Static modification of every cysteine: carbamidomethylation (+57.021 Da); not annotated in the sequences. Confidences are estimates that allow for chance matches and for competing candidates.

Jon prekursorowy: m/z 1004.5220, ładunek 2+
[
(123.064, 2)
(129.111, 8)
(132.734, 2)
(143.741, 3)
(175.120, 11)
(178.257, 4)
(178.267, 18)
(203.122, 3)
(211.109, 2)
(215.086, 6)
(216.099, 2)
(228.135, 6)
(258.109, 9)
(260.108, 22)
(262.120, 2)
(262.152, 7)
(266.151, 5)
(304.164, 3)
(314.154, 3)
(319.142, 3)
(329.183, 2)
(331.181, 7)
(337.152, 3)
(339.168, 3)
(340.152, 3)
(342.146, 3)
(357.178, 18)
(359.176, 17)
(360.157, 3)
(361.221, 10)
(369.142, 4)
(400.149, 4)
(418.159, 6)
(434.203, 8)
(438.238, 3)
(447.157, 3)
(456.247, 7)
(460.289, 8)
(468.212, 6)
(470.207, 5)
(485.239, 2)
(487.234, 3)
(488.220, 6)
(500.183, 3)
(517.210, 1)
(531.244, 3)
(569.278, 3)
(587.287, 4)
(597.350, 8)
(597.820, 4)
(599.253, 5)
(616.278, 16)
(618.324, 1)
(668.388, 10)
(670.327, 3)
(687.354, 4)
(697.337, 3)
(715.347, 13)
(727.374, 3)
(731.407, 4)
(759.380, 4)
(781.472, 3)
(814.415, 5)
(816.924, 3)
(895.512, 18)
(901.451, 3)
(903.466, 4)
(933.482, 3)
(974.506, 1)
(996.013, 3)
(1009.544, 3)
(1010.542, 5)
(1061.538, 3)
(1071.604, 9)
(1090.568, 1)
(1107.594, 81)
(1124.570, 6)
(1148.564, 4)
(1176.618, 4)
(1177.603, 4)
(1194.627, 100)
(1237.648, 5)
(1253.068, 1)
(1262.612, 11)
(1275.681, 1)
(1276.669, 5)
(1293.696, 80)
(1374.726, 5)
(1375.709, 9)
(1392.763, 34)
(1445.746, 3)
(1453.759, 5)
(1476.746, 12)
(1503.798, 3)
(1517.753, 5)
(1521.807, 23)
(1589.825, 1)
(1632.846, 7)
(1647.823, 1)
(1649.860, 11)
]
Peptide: GAMVQEVVSPDNIAHVVSR
ID confidence: near certain, 99%
PTMs: none; Elemental formula: C85H142N26O28S; Calculated mass: 2007.0208 Da; Explained intensity: 72%; Cleavages seen: 16 of 18; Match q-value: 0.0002; From protein: Chaperone protein ClpB (clpB, Q2K3T4); Position in protein: 525-543; Species: Rhizobium etli; Order not fixed by the main ion series: G1-M3
Ions assigned:
mz,ion
175.120,y(1)
262.152,y(2)
361.221,y(3)
460.289,y(4)
597.350,y(5)
668.388,y(6)
781.472,y(7)
895.512,y(8)
1010.542,y(9)
1107.594,y(10)
1194.627,y(11)
597.820,y(11)(2+)
1293.696,y(12)
1392.763,y(13)
1521.807,y(14)
1649.860,y(15)
260.108,b(3)
359.176,b(4)
487.234,b(5)
616.278,b(6)
715.347,b(7)
814.415,b(8)
901.451,b(9)
1647.823,b(16)
1090.568,y(10)-17
1176.618,y(11)-18
1177.603,y(11)-17
1275.681,y(12)-18
1276.669,y(12)-17
1503.798,y(14)-18
1632.846,y(15)-17
816.924,y(15)-17(2+)
470.207,b(5)-17
599.253,b(6)-17
697.337,b(7)-18
331.181,a(4)
687.354,a(7)
996.013,p-17(2+)
228.135,int(VQ)
258.109,int(QE)
339.168,int(VQE-18)
357.178,int(VQE)
456.247,int(VQEV)
488.220,int(MVQE)

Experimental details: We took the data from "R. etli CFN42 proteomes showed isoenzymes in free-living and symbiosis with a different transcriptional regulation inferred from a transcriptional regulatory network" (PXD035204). Derived from Rhizobium etli CFN 42. Sample conditions: strain: CFN42; material: bacteroids from root nodules; setting: symbiosis with Phaseolus vulgaris; time: 18 days post-inoculation. Protein digestion was performed with trypsin. Fragmentation: HCD; instrument: LTQ.